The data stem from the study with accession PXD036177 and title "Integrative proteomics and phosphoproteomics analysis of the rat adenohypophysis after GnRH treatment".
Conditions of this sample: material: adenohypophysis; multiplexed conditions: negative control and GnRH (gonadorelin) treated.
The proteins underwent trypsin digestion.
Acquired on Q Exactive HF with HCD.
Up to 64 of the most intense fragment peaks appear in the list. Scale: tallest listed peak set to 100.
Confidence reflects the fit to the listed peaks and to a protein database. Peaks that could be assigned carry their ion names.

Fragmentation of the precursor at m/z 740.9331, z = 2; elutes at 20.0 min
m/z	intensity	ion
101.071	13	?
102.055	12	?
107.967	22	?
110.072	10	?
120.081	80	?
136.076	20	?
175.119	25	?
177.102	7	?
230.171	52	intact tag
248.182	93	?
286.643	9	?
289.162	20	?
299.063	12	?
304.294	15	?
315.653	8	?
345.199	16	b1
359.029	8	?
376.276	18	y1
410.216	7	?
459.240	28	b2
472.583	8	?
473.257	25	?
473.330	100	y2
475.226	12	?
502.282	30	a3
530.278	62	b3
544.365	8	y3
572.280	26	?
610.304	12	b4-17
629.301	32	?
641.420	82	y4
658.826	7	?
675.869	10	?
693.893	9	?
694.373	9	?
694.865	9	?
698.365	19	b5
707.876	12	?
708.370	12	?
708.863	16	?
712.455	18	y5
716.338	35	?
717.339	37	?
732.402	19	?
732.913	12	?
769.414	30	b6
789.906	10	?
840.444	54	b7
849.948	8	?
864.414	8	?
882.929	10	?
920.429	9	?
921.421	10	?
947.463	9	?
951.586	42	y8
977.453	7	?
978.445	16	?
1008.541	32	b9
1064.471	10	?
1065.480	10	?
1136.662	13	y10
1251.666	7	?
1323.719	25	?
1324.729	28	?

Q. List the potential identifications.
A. [TMT6plex]-DNAPAAAPAPK[TMT6plex]
Estimated confidence: 99%
Also possible: -

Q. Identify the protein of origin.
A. FAD-linked sulfhydryl oxidase ALR (Gfer, Q63042), residues 45 to 55.

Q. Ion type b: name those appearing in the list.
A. b1, b2, b3, b5, b6, b7 and b9.